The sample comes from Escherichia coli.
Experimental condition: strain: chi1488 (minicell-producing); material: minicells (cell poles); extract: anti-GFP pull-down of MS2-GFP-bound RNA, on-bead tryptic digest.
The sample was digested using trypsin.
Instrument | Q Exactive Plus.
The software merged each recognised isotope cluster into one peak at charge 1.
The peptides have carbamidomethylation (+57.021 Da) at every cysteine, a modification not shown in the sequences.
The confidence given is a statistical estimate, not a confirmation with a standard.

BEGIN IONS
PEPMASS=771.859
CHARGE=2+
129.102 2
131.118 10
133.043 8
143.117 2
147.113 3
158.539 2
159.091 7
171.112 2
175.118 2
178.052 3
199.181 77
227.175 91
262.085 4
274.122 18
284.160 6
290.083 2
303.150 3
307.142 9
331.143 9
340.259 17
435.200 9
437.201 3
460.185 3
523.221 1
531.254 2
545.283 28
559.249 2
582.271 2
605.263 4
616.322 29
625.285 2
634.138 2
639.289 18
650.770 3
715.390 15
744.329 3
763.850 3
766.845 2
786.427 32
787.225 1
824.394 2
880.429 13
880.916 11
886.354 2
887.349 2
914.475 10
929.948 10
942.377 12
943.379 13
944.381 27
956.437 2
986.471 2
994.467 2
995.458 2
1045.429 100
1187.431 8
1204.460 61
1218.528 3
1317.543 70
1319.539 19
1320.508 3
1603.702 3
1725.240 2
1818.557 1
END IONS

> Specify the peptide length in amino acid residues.
14 residues.

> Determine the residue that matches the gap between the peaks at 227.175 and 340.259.
Difference 113.084, in line with leucine or isoleucine (L/I) (residue mass 113.084).

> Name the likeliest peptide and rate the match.
IILCTGDMGFGACK
Posterior probability: 99%

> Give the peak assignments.
* 147.113 = y1
* 307.142 = y2
* 435.200 = y4
* 582.271 = y5
* 639.289 = y6
* 942.377 = y9
* 227.175 = b2
* 340.259 = b3
* 129.102 = y1-H2O
* 199.181 = a2
* 133.043 = imm(C(cam))
* 943.379 = y9 M+1

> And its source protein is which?
Serine--tRNA ligase (serS, P0A8L3), residues 326 to 339.

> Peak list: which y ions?
y1, y2, y4, y5, y6 and y9.

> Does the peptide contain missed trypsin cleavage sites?
Missed sites: 0.